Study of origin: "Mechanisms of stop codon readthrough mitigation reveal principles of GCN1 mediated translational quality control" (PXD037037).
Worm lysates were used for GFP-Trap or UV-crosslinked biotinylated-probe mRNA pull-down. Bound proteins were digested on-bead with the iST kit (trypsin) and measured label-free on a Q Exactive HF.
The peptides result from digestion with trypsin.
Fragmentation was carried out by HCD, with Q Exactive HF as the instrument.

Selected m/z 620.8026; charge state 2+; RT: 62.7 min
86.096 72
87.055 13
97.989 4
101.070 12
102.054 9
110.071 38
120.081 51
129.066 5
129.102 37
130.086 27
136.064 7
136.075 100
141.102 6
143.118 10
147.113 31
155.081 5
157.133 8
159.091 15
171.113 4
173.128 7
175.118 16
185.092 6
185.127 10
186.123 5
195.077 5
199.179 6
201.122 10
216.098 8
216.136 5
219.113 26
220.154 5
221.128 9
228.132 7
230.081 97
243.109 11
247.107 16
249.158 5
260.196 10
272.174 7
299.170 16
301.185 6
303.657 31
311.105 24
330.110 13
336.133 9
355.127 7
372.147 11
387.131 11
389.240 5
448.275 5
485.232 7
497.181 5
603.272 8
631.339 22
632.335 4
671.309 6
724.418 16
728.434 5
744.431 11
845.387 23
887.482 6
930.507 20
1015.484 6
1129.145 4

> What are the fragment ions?
y1 +K = 147.113 | y2 +L = 260.196 | y3 +E = 389.240 | y5 +NQ = 631.339 | y6 +I = 744.431 | y7 +W = 930.507 | b2 +YM(+15.99) = 311.105 | b3 +W = 497.181 | y1-H2O = 129.102 | y1-NH3 = 130.086 | b2-CH4SO = 247.107 | INQE internal = 485.232 | immonium L/I = 86.096 | immonium N = 87.055 | immonium Q = 101.070 | immonium E = 102.054 | immonium Y = 136.075 | immonium W = 159.091

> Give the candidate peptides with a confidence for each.
YM(+15.99)WINQELK, probability 99%

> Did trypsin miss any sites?
No.

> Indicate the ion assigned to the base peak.
The peak at m/z 136.075 comes from immonium Y, that is, the immonium ion of tyrosine.

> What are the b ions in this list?
b2 and b3.